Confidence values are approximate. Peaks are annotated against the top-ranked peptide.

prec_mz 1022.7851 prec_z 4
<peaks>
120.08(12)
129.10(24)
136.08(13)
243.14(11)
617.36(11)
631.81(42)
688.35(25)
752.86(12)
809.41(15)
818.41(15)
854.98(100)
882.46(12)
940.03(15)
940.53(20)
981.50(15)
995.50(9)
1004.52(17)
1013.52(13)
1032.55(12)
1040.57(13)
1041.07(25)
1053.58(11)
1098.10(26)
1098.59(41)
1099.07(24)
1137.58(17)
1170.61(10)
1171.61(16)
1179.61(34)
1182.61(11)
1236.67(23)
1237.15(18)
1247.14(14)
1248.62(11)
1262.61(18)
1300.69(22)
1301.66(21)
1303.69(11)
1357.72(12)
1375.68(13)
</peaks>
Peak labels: y5 617.36 | y15++ 854.98 | y17++ 940.03 | y19++ 1040.57 | y20++ 1098.10 | y21++ 1179.61 | y23++ 1300.69 | y31+++ 1171.61 | b8 818.41 | b10 1032.55 | b12 1262.61 | b12++ 631.81 | b13 1375.68 | b13++ 688.35 | b15++ 809.41 | y1-H2O 129.10 | y21-H2O++ 1170.61 | int EI 243.14 | immonium Y 136.08 | y19++ isotope 1041.07
Peptide matches: {"MAASKSEITLDDLIELYDSNGLPPEIVKDVVDDLNKK": 0.90}
PTMs: none
Monoisotopic mass: 4087.0923 Da
Explained intensity: 59%
Organism: Methanococcus maripaludis
Residues the ladder does not order: M1-S6, E7-I8, T9-L10, S19-N20, G21-L22, P23-D32, D33-K37

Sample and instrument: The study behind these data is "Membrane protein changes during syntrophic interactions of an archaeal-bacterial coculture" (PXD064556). Species in the dataset: Nitratidesulfovibrio vulgaris str. Hildenborough and Methanococcus maripaludis S2. Sample conditions: treatment: monoculture; material: whole cells; medium: CCMA medium, anaerobic, 37 °C; time: stationary phase. Proteolysis was carried out with trypsin. Instrument and fragmentation method: Orbitrap Exploris 480, HCD.